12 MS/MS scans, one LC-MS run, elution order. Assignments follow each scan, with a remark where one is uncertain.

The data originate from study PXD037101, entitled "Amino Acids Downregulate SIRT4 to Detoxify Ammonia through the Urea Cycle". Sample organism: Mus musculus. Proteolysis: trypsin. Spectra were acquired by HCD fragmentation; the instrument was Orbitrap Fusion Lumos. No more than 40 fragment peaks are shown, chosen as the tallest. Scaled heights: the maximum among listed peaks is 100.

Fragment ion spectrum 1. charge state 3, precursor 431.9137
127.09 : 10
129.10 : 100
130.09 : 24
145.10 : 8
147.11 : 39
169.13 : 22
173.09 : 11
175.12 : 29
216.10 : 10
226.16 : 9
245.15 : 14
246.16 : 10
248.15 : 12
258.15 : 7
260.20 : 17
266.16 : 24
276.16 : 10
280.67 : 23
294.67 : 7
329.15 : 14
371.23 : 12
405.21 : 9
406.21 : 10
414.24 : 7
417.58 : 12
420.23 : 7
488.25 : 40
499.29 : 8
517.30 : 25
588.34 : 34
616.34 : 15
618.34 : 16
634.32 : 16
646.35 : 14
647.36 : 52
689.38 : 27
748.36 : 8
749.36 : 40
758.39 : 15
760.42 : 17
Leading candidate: HKPK[Carbamyl]ATAEQLK
Reliability: very likely, 85%
Lower-ranked matches: none
Fragment ions: 129.10 is y1-H2O+, 130.09 is y1-NH3+, 147.11 is y1+, 248.15 is b2-H2O+, 260.20 is y2+, 266.16 is b2+, 294.67 is y5++, 329.15 is int. AEQ, 371.23 is y3-NH3+, 499.29 is y4-H2O+, 517.30 is y4+, 588.34 is y5+, 689.38 is y6+, 760.42 is y7+

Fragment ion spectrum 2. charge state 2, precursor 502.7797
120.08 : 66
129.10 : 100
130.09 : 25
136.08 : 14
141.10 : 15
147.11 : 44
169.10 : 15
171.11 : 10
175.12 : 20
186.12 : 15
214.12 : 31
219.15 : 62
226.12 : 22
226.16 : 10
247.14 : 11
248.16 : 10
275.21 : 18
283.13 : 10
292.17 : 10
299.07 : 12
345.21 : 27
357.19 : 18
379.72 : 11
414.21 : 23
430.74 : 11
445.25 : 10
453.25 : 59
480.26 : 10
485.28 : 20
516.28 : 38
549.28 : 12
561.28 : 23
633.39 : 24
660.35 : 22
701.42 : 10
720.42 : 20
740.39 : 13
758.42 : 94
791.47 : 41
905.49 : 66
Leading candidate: VFGK[Carbamidomethyl]GNPTK
Reliability: likely, 75%
Lower-ranked matches: none
Fragment ions: 120.08 is imm(F), 129.10 is y1-H2O+, 130.09 is y1-NH3+, 147.11 is y1+, 219.15 is a2+, 247.14 is b2+, 248.16 is y2+, 345.21 is y3+, 357.19 is int. K[Carbamidomethyl]GN, 379.72 is y7++, 414.21 is int. GK[Carbamidomethyl]GN, 453.25 is y8++, 516.28 is y5+, 660.35 is b6+, 740.39 is y7-H2O+, 758.42 is y7+, 905.49 is y8+

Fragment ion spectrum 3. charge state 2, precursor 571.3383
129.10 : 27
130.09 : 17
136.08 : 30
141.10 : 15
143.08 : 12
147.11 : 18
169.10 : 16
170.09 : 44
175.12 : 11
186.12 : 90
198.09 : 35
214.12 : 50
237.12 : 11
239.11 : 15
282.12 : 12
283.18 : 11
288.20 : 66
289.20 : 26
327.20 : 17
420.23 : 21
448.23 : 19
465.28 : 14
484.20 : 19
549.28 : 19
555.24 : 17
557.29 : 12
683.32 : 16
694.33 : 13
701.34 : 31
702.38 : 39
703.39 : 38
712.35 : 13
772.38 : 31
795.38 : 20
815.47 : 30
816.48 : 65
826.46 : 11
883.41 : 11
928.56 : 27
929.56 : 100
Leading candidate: NVLINK[Carbamidomethyl]DIR
Reliability: likely, 70%
Lower-ranked matches: none
Fragment ions: 175.12 is y1+, 186.12 is a2+, 214.12 is b2+, 288.20 is y2+, 327.20 is b3+, 815.47 is y6+, 928.56 is y7+

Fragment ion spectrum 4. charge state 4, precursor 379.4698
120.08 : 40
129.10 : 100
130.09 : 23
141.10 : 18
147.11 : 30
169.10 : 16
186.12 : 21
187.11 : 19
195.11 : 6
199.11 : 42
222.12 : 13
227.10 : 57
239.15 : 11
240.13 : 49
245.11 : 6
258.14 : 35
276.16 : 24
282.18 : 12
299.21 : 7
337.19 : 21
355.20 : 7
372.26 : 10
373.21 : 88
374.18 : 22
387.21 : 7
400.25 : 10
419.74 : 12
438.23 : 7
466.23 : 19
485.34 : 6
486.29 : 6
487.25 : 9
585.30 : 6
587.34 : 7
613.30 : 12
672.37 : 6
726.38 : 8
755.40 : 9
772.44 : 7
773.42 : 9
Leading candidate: QKPEFLK[Carbamidomethyl]TIPEK
Reliability: likely, 75%
Lower-ranked matches: none
Fragment ions: 120.08 is b2-H2O++, 129.10 is y1-H2O+, 130.09 is y1-NH3+, 147.11 is y1+, 169.10 is b3-NH3++, 187.11 is y3++, 199.11 is int. PE-CO, 227.10 is int. PE, 239.15 is b2-H2O+, 240.13 is b2-NH3+, 258.14 is y2-H2O+, 276.16 is y2+, 299.21 is int. LK[Carbamidomethyl], 337.19 is b3-NH3+, 355.20 is y3-H2O+, 373.21 is y3+, 400.25 is int. LK[Carbamidomethyl]T, 466.23 is b4-NH3+, 486.29 is y4+, 487.25 is int. PEFL, 587.34 is y5+, 613.30 is b5-NH3+, 672.37 is int. PEFLK[Carbamidomethyl], 726.38 is b6-NH3+, 773.42 is int. PEFLK[Carbamidomethyl]T

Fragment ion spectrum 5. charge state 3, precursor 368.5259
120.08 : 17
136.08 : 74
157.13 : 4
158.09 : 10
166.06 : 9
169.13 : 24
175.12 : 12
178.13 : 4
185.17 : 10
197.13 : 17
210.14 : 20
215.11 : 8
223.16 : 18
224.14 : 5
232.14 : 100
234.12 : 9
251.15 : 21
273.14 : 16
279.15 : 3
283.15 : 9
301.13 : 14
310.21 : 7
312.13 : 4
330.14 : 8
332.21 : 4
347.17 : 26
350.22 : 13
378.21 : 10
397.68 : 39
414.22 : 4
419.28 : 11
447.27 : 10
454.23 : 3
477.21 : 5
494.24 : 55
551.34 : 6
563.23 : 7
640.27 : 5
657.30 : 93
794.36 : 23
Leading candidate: PVLHYFDGR
Reliability: near certain, 99%
Lower-ranked matches: none
Fragment ions: 120.08 is imm(F), 136.08 is imm(Y), 158.09 is y1-NH3+, 169.13 is a2+, 175.12 is y1+, 197.13 is b2+, 215.11 is y2-NH3+, 223.16 is int. LH-CO, 224.14 is b4++, 232.14 is y2+, 251.15 is int. LH, 273.14 is int. HY-CO, 301.13 is int. HY, 310.21 is b3+, 330.14 is y3-NH3+, 347.17 is y3+, 350.22 is int. VLH, 397.68 is y6++, 414.22 is int. LHY, 419.28 is a4+, 447.27 is b4+, 454.23 is y7++, 477.21 is y4-NH3+, 494.24 is y4+, 563.23 is int. HYFD, 640.27 is y5-NH3+, 657.30 is y5+, 794.36 is y6+

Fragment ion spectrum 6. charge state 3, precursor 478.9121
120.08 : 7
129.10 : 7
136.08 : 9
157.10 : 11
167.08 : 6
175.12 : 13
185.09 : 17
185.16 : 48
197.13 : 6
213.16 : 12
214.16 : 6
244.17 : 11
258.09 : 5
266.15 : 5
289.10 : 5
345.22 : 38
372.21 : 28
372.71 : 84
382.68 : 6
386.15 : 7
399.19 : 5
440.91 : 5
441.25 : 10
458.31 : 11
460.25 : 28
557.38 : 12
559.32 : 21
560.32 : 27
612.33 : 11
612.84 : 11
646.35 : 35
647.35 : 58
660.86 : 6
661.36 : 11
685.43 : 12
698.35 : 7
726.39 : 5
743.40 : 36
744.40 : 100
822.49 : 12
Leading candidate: QLVC[Carbamidomethyl]HVSGFYPK
Reliability: long shot, 30%
Lower-ranked matches: none
Fragment ions: 120.08 is imm(F), 129.10 is y1-H2O+, 136.08 is imm(Y), 244.17 is y2+, 698.35 is y6+

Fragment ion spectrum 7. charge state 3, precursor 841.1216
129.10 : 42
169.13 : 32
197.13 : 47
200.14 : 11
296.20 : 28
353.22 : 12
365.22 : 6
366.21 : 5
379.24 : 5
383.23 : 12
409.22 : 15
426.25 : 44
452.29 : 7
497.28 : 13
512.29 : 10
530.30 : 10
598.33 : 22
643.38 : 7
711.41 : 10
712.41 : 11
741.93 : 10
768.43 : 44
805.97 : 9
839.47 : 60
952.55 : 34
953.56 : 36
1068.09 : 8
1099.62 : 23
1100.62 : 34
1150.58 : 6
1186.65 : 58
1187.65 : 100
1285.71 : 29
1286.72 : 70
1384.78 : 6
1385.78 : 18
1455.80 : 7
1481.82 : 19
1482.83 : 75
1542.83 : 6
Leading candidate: LC[Carbamidomethyl]NPPVNAISPTVITEVRN[Deamidated]GLQK
Reliability: long shot, 30%
Lower-ranked matches: PALTFLARAMFFSMGFTVTVKGK with an M+1 precursor - long shot, 5%
Fragment ions under the best match: 129.10 is y1-H2O+, 1455.80 is y13+, 1542.83 is y14+

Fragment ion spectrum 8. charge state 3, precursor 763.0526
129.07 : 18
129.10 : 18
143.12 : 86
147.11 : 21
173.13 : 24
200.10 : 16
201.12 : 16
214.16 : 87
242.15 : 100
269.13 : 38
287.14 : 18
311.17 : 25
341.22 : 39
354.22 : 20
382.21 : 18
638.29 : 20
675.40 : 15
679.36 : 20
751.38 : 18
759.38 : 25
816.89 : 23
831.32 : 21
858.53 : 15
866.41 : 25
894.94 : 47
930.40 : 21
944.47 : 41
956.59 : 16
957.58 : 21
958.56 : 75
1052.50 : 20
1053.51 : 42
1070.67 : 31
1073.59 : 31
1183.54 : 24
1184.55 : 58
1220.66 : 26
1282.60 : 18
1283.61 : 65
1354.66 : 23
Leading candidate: AGASIVGVN[Deamidated]C[Carbamidomethyl]HFDPSVSLQTVK
Reliability: near certain, 99%
Lower-ranked matches: none
Fragment ions: 129.07 is b2+, 129.10 is y1-H2O+, 147.11 is y1+, 200.10 is b3+, 269.13 is b4-H2O+, 287.14 is b4+, 382.21 is b5-H2O+, 675.40 is y6+, 679.36 is y12++, 759.38 is y13++, 816.89 is y14++, 866.41 is y15++, 894.94 is y16++, 944.47 is y17++, 958.56 is y9+, 1073.59 is y10+, 1220.66 is y11+

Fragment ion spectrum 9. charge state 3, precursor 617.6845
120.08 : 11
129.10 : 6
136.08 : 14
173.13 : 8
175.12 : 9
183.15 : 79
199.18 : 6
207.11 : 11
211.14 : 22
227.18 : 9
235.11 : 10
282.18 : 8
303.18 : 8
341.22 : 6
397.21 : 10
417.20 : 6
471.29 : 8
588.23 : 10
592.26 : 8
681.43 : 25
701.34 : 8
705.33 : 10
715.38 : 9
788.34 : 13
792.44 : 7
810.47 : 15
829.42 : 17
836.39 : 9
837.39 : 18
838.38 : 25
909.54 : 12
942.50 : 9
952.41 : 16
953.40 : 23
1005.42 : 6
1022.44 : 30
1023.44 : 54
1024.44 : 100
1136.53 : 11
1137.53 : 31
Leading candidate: K[Carbamidomethyl]MGLVDQLVEPLGPGIK
Reliability: long shot, 30%
Lower-ranked matches: none
Fragment ions: 129.10 is y1-H2O+, 341.22 is y7++, 471.29 is y5+, 681.43 is y7+, 810.47 is y8+, 829.42 is b7+, 909.54 is y9+, 942.50 is b8+

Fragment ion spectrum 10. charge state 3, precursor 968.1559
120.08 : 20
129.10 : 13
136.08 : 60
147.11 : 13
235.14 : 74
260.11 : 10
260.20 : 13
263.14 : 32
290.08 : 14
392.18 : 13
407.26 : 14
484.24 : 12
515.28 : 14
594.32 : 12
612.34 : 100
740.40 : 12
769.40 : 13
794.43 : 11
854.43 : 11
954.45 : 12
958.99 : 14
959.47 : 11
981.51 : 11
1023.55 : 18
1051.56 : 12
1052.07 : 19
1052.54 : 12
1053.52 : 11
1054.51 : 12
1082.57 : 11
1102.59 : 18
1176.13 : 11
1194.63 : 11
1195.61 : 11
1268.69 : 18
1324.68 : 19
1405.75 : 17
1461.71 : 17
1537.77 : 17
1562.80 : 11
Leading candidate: YVEC[Carbamidomethyl]FTGPN[Deamidated]IMALHGMLINKPPDVGK
Reliability: toss-up, 45%
Lower-ranked matches: YVEC[Carbamidomethyl]FTGPNIMALHGMLINKPPDVGK with an M+1 precursor - toss-up, 45%
Either deamidation, or the instrument picked a heavier isotope.
Fragment ions under the best match: 120.08 is imm(F), 129.10 is y1-H2O+, 136.08 is imm(Y), 147.11 is y1+, 235.14 is a2+, 263.14 is b2+, 290.08 is int. EC[Carbamidomethyl], 392.18 is b3+, 515.28 is y5+, 594.32 is y6-H2O+, 612.34 is y6+, 1023.55 is y19++, 1052.07 is y20++, 1102.59 is y21++, 1176.13 is y22++, 1268.69 is y12+, 1405.75 is y13+

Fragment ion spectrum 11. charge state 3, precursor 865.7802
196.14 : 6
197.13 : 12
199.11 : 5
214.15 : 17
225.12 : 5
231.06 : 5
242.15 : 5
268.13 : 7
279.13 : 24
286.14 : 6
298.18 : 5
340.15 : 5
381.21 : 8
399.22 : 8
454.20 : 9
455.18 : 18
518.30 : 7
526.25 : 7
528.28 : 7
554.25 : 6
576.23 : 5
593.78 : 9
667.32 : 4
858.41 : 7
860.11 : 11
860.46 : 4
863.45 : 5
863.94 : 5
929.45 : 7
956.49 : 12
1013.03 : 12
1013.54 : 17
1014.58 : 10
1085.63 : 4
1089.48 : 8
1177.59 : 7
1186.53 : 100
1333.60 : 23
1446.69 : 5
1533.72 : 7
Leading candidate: QIDDVLSVASVRPAVLQVEC[Carbamidomethyl]HPY
Reliability: very likely, 90%
Lower-ranked matches: none
Fragment ions: 214.15 is a2+, 225.12 is b2-NH3+, 242.15 is b2+, 279.13 is y2+, 340.15 is b3-NH3+, 454.20 is b4-H2O+, 455.18 is b4-NH3+, 554.25 is b5-NH3+, 576.23 is y4+, 667.32 is b6-NH3+, 860.11 is precursor-NH3+++, 863.45 is y15++, 956.49 is y17++, 1013.03 is y18++, 1013.54 is y18++ isotope, 1177.59 is y21++

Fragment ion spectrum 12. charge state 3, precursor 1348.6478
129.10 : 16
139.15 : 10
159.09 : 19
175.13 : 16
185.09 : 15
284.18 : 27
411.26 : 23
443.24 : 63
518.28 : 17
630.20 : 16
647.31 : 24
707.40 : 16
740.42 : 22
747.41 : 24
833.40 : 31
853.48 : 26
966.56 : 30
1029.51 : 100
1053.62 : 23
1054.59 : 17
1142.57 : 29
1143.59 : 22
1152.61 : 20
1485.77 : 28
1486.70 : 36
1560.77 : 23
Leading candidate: KGAWPSILLSVQNVIDC[Carbamidomethyl]GNAGSC[Carbamidomethyl]EGGNDLPVWEYAHK with an M+2 precursor
Reliability: toss-up, 50%
Lower-ranked matches: KGAWPSILLSVQNVIDC[Carbamidomethyl]GNAGSC[Carbamidomethyl]EGGN[Deamidated]DLPVWEYAHK with an M+1 precursor - long shot, 10%
Either deamidation, or the instrument picked a heavier isotope.
Fragment ions under the best match: 129.10 is y1-H2O+, 159.09 is imm(W), 185.09 is int. PS, 443.24 is b4+, 518.28 is y4+, 647.31 is y5+, 833.40 is y6+, 853.48 is b8+, 1029.51 is y8+, 1053.62 is b10+